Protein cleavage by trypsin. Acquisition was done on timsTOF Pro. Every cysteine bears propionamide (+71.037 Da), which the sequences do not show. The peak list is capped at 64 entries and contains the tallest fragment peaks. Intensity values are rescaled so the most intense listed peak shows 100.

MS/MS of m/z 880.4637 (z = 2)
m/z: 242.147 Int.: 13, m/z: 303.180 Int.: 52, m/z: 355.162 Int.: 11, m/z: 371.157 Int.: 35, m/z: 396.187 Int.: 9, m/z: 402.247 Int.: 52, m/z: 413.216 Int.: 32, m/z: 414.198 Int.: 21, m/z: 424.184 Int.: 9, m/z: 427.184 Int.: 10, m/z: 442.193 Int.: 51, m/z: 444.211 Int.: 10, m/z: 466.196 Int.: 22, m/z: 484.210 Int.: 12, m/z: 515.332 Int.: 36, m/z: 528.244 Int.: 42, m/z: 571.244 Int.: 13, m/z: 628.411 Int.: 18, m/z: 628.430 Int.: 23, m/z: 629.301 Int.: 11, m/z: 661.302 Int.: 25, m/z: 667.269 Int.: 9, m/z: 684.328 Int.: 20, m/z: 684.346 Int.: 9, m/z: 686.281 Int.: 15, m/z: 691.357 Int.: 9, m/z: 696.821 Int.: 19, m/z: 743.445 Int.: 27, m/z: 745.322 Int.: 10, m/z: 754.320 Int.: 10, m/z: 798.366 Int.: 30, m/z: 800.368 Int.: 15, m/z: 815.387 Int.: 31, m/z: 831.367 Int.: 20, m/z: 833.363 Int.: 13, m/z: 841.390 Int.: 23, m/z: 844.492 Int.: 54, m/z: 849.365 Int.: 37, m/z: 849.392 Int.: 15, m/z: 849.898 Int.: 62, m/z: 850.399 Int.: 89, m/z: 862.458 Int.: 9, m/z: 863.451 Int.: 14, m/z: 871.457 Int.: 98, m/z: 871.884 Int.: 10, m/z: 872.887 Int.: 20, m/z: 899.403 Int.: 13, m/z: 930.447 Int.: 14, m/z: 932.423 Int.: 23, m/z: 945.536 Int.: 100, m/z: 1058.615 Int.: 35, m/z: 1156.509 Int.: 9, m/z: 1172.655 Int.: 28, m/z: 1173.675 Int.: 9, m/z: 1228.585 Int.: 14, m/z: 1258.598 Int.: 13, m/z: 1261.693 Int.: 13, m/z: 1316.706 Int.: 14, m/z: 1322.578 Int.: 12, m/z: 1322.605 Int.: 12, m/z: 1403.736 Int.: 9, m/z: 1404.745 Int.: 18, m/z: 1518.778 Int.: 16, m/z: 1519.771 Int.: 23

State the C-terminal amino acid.
Residue: arginine (R).

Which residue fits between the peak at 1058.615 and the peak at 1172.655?
Here the gap is 114.040, a match for asparagine (N) with its residue mass of 114.043.

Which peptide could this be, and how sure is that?
  QIDSGSNLTTDLIVQR (99%)

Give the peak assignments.
303.180 = y2; 402.247 = y3; 515.332 = y4; 628.411 = y5; 743.445 = y6; 844.492 = y7; 945.536 = y8; 1058.615 = y9; 1172.655 = y10; 1316.706 = y12; 1403.736 = y13; 1518.778 = y14; 242.147 = b2; 444.211 = b4; 815.387 = b8; 427.184 = b4-NH3; 484.210 = b5-NH3; 571.244 = b6-NH3; 798.366 = b8-NH3; 899.403 = b9-NH3; 1228.585 = b12-NH3; 871.457 = parent-H2O++; 1519.771 = y14 isotope

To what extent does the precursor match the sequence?
The calculated value is m/z 880.4629, and the resulting error is +0.9 ppm.